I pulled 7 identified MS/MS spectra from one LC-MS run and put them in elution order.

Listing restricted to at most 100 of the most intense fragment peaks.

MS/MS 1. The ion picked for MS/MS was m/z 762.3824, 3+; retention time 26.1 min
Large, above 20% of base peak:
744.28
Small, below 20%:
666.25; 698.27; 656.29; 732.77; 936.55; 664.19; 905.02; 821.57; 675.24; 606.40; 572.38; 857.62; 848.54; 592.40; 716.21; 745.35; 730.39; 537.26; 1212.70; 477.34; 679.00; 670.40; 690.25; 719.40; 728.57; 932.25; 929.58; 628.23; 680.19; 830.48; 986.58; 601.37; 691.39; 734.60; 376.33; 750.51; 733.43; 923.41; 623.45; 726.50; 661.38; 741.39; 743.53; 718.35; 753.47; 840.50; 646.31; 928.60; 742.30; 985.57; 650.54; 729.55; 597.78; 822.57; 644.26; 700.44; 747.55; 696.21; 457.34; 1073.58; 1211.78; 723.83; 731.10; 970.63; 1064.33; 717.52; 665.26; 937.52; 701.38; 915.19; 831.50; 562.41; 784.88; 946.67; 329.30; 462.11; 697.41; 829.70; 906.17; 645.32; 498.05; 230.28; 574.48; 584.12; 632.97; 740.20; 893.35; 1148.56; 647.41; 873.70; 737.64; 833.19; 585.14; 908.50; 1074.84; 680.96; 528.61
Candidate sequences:
1. (tmt)-VQN(deam)EEVGPEHDSQETK(tmt), highly likely
Formula: C90[13C]8H155N23[15N]2O37 | Calculated monoisotopic mass: 2284.1225 Da | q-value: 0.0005 | Order not shown by the fragments: V1-N3, P8-E9
Peak identities:
mz,ion
666.25,b10-H2O²⁺
732.77,b11²⁺
936.55,y6
905.02,b14²⁺
821.57,y5
606.40,y3
572.38,b3
857.62,y13²⁺
1212.70,b9
477.34,y2
679.00,y10²⁺
728.57,y11²⁺
929.58,b6
830.48,b5
986.58,b7
734.60,y4
376.33,y1
840.50,b13²⁺
650.54,y9²⁺
822.57,y5 13C
937.52,y6 13C
831.50,b5 13C

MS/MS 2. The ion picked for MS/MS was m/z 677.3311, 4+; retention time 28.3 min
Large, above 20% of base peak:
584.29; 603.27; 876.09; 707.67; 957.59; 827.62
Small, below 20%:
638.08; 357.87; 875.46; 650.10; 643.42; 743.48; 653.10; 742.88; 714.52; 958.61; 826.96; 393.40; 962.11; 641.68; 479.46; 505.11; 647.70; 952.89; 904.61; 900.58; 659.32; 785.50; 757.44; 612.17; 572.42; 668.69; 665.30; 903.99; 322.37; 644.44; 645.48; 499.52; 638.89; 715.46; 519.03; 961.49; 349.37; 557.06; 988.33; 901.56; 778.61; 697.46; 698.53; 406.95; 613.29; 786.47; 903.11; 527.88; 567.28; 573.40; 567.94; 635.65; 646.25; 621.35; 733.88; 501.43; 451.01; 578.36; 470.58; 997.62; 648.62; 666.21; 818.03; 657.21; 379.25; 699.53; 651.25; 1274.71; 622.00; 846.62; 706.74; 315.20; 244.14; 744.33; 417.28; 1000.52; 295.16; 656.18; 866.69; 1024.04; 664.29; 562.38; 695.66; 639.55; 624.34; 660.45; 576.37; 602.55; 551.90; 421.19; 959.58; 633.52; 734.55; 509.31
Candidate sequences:
1. (tmt)-EAAAAAADGPPAADGEDGQDPHSK(tmt), almost certain
Formula: C107[13C]8H178N30[15N]2O43 | Calculated monoisotopic mass: 2705.2935 Da | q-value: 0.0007 | Termini: one end was not made by the enzyme | Order not shown by the fragments: E1-A3, E16-D17, G18-Q19, P21-K24
Peak identities:
mz,ion
584.29,y15³⁺
603.27,y16³⁺ or b12-H2O²⁺
707.67,y11²⁺
957.59,b9
357.87,b6²⁺
875.46,y15²⁺
650.10,y10²⁺
643.42,b5
742.88,y12²⁺
714.52,b6
958.61,b9 13C
826.96,y14²⁺
393.40,b7²⁺
641.68,y17³⁺
479.46,b9²⁺
647.70,b13²⁺
900.58,b8
785.50,b7
572.42,b4
903.99,y16²⁺
644.44,b5 13C
499.52,y7²⁺
715.46,b6 13C
961.49,y17²⁺
901.56,b8 13C
778.61,y13²⁺
697.46,y4
406.95,y5²⁺
786.47,b7 13C
573.40,b4 13C
621.35,y9²⁺
501.43,b3
997.62,y7

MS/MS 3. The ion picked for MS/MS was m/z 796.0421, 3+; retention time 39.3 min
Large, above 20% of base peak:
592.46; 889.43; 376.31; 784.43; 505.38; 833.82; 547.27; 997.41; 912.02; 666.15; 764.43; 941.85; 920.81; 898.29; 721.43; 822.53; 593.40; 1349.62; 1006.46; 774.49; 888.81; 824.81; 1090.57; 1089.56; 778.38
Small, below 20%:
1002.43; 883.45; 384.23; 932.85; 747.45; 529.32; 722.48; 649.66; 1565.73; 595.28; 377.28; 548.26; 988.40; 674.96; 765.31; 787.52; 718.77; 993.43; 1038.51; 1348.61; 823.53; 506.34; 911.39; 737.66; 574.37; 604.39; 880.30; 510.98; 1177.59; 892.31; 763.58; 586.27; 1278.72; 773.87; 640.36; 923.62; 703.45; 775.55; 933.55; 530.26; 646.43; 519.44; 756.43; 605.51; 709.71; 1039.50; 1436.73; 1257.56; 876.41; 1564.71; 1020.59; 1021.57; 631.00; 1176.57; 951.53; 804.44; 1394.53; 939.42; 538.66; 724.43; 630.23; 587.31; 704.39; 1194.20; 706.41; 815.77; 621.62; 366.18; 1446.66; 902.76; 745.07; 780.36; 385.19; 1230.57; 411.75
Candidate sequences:
1. TGGPAYGPSSDVSTASETESEK(tmt), almost certain
Formula: C96[13C]4H157N24[15N]O42 | Calculated monoisotopic mass: 2385.1022 Da | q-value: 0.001 | Order not shown by the fragments: T1-A5, P8-S10, D11-V12, T14-A15
Peak identities:
mz,ion
592.46,y3
376.31,y1
505.38,y2
833.82,b18²⁺
547.27,b6
666.15,b15-H2O²⁺
941.85,b20²⁺
920.81,y16²⁺
898.29,b19²⁺
721.43,y4
822.53,y5
593.40,y3 13C
1089.56,b12
1002.43,y17²⁺
384.23,b5
747.45,y12-H2O²⁺
529.32,b6-H2O
722.48,y4 13C
649.66,y10²⁺
377.28,y1 13C
548.26,b6 13C
674.96,b15²⁺
1038.51,y7
1348.61,b15
823.53,y5 13C
506.34,y2 13C
574.37,y3-H2O
604.39,b7
892.31,y15²⁺
586.27,b7-H2O
773.87,b17-H2O²⁺
703.45,y4-H2O
933.55,y6-H2O
530.26,b6-H2O 13C
756.43,y12²⁺
1039.50,y7 13C
1564.71,b17
1020.59,y7-H2O
1176.57,b13
951.53,y6
804.44,y5-H2O
366.18,b5-H2O
385.19,b5 13C
411.75,y5²⁺

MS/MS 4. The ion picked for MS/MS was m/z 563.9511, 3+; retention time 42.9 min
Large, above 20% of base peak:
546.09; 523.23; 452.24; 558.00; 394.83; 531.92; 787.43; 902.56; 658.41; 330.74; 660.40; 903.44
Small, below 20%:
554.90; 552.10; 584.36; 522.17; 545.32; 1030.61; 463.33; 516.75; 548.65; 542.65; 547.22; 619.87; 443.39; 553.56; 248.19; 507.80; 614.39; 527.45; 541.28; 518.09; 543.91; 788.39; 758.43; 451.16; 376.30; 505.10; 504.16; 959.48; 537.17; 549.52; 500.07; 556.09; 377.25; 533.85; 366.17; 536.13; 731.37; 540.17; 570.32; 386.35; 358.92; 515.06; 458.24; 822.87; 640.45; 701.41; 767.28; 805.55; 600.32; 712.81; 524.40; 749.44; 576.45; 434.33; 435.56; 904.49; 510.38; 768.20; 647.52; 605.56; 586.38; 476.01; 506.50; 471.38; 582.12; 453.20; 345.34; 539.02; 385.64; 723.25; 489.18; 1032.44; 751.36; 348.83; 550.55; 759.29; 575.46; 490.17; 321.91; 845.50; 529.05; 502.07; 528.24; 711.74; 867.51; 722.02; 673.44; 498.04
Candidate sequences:
1. (tmt)-DLSLEN(deam)GAHAYNR, almost certain
Formula: C69[13C]4H113N20[15N]O25 | Calculated monoisotopic mass: 1688.8321 Da | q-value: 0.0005 | Order not shown by the fragments: D1-L2, Y11-R13
Peak identities:
mz,ion
523.23,y4
452.24,y3
558.00,parent-H2O³⁺
394.83,y7²⁺
787.43,b5
902.56,b6
658.41,b4
330.74,y5²⁺
660.40,y5
584.36,b9²⁺
545.32,b3
1030.61,b8
516.75,y9²⁺
619.87,b10²⁺
959.48,b7
366.17,y6²⁺
731.37,y6
458.24,b2
640.45,b4-H2O
524.40,y4 13C
453.20,y3 13C
1032.44,y9

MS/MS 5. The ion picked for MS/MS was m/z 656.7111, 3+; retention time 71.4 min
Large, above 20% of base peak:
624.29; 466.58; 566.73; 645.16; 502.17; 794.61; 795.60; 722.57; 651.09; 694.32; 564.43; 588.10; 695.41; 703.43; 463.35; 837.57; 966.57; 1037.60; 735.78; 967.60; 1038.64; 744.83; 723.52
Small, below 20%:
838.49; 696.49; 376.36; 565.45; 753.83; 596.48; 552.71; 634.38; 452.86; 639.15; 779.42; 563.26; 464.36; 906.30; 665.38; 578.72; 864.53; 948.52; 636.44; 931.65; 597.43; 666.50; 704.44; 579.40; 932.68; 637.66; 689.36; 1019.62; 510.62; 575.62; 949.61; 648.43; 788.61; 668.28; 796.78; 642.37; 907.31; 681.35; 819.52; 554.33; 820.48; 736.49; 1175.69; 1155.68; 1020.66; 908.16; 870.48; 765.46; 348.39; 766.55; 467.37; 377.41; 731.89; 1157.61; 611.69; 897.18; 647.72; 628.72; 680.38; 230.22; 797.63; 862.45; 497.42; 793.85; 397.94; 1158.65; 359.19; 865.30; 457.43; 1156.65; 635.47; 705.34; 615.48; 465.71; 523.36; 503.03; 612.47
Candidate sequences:
1. (tmt)-PGLVVVHAEDGTTSK(tmt), almost certain
Formula: C81[13C]8H148N20[15N]2O27 | Calculated monoisotopic mass: 1967.1093 Da | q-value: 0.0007 | Order not shown by the fragments: P1-L3
Peak identities:
mz,ion
624.29,b10²⁺
466.58,b7²⁺
566.73,b9²⁺
502.17,b8²⁺
794.61,b6
722.57,y5
651.09,parent-H2O³⁺
564.43,y3
588.10,y9²⁺
463.35,y2
837.57,y6
966.57,y7
1037.60,y8
967.60,y7 13C
1038.64,y8 13C
723.52,y5 13C
838.49,y6 13C
376.36,y1
565.45,y3 13C
753.83,b13²⁺
596.48,b4
464.36,y2 13C
665.38,y4
931.65,b7
648.43,y4-NH3
819.52,y6-H2O
736.49,y12²⁺
377.41,y1 13C
497.42,b3

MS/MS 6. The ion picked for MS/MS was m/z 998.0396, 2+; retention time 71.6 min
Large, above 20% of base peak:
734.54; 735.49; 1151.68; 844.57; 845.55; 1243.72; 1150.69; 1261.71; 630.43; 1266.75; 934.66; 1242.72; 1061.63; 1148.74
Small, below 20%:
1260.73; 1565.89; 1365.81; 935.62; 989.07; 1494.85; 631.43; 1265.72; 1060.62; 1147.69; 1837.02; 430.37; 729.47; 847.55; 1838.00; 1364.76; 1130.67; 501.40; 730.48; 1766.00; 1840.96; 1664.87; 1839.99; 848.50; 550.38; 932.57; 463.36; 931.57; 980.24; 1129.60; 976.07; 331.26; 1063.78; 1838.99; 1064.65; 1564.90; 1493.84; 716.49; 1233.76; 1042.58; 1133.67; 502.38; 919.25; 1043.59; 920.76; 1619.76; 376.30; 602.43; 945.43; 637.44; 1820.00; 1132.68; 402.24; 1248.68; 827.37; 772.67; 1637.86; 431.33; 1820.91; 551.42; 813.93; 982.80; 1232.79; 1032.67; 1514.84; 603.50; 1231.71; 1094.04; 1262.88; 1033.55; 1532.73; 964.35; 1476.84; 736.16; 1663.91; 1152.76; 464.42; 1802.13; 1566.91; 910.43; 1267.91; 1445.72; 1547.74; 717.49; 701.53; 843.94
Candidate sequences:
1. (tmt)-TVAEVDSESLPSSSK(tmt) as its M+1 isotope, almost certain
Formula: C79[13C]8H146N18[15N]2O32 | Calculated monoisotopic mass: 1993.0621 Da | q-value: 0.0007 | Order not shown by the fragments: none
Peak identities:
mz,ion
734.54,y5
735.49,y5 13C
844.57,b6
1150.69,y9
630.43,b4
934.66,y7
1242.72,b10-H2O
1260.73,b10
935.62,y7 13C
1265.72,y10
1060.62,b8
1147.69,b9
430.37,b2
729.47,b5
847.55,y6
1364.76,y11
501.40,b3
848.50,y6 13C
550.38,y3
463.36,y2
931.57,b7
1129.60,b9-H2O
331.26,b1
1063.78,y8
1564.90,y13
1493.84,y12
716.49,y5-H2O
1042.58,b8-H2O
1133.67,y9-NH3
502.38,b3 13C
376.30,y1
602.43,a4
637.44,y4
1132.68,y9-H2O
1248.68,y10-NH3
431.33,b2 13C
551.42,y3 13C
1232.79,a10
1032.67,a8
1514.84,b13-NH3
1476.84,y12-NH3
464.42,y2 13C
701.53,a5

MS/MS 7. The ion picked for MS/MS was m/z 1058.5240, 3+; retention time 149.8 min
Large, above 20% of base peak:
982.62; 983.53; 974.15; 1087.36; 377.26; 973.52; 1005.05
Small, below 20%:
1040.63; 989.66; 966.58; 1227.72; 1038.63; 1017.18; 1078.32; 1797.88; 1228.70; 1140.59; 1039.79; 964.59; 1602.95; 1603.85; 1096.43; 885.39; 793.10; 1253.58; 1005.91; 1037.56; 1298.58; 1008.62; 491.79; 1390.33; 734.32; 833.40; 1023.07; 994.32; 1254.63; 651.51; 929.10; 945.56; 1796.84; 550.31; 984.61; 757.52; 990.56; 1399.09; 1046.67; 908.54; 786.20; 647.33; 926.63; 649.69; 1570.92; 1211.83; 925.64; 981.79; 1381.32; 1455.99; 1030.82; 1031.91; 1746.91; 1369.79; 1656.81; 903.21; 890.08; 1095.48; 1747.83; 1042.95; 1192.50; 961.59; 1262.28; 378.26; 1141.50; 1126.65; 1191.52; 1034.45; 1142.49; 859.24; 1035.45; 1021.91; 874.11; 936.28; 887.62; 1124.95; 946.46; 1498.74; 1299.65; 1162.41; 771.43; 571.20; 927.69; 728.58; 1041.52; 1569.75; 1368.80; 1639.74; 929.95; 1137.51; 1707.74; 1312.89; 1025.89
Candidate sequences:
1. (tmt)-FPPPQELSQDSFGSQASSAPSM(ox)TSSK(tmt) as its M+1 isotope, almost certain
Formula: C131[13C]8H216N32[15N]2O48S | Calculated monoisotopic mass: 3171.5436 Da | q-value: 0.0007 | Order not shown by the fragments: P2-E6, S8-D10, S11-F12, S18-A19, S21-M22, S24-K26
Peak identities:
mz,ion
982.62,y7
983.53,y7 13C
1087.36,b19-H2O²⁺
377.26,b1
973.52,b16²⁺
1227.72,y10
1038.63,b7
1017.18,b17²⁺
1228.70,y10 13C
1140.59,y9
1039.79,b7 13C
964.59,y7-H2O or b16-H2O²⁺
1602.95,b12
1603.85,b12 13C
1096.43,b19²⁺
885.39,y6
1298.58,y11
651.51,y4
550.31,y3
757.52,y13²⁺
908.54,b6-NH3
1570.92,y14
925.64,b6
1746.91,b14
903.21,y16²⁺
1747.83,b14 13C
378.26,b1 13C
1141.50,y9 13C
1299.65,y11 13C
1368.80,b10

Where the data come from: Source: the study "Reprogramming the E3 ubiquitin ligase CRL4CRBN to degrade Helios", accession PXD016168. The sample is from Homo sapiens. Experimental condition: run type: fraction series; strain: Jurkat; material: cells; health: T-cell acute lymphoblastic leukemia cell line; time: 4 hours; tmt channels: vehicle (DMSO) x3, ALV1 1 µM, ALV2 1 µM; fraction: 13. Proteolytic enzyme: trypsin. MS instrument: Orbitrap Fusion Lumos | fragmentation: CID. MS2 resolution: low (0.5 m/z tolerance).